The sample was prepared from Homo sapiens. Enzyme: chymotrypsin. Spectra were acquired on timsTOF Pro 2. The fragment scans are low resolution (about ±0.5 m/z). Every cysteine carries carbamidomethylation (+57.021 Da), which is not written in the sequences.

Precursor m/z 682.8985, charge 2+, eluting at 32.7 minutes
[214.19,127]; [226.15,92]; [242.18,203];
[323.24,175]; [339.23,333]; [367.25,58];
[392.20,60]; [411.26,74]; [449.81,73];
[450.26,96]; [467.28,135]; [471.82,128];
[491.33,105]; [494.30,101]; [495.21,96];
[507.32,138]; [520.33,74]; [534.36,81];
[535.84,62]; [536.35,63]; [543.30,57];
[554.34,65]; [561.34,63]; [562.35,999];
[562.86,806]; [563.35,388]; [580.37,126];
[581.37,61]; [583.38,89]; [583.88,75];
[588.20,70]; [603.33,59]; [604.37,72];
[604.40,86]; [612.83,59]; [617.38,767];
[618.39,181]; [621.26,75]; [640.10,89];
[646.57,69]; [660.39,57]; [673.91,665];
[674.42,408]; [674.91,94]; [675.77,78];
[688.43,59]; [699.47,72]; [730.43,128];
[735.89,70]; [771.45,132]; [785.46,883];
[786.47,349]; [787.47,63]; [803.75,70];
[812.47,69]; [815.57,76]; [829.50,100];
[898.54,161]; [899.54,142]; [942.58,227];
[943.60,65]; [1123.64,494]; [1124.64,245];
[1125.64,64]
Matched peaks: 520.33: y(4)+, 617.38: y(5)+ +P, 688.43: y(6)+ +A, 785.46: y(7)+ +P, 898.54: y(8)+ +L, 449.81: y(8)++, 1123.64: y(10)+ +PQ, 242.18: b(2)+ +QI, 339.23: b(3)+ +P, 467.28: b(4)+ +Q, 580.37: b(5)+ +L, 942.58: b(9)+, 450.26: b(4)-NH3+, 660.39: b(6)-NH3+, 730.43: b(7)-H2O+, 214.19: a(2)+, 562.35: b(5)-H2O+ or y(10)++, 673.91: p-H2O++, 581.37: b(5)+ isotope, 618.39: y(5)+ isotope, 786.47: y(7)+ isotope, 943.60: b(9)+ isotope, 1124.64: y(10)+ isotope
ID: QIPQLPAPPKIY, secure, 99%
Chemical formula: C66H105N15O16
Calculated mass: 1363.7864 Da
Matched intensity: 58%
Cleavages seen: 8 of 11
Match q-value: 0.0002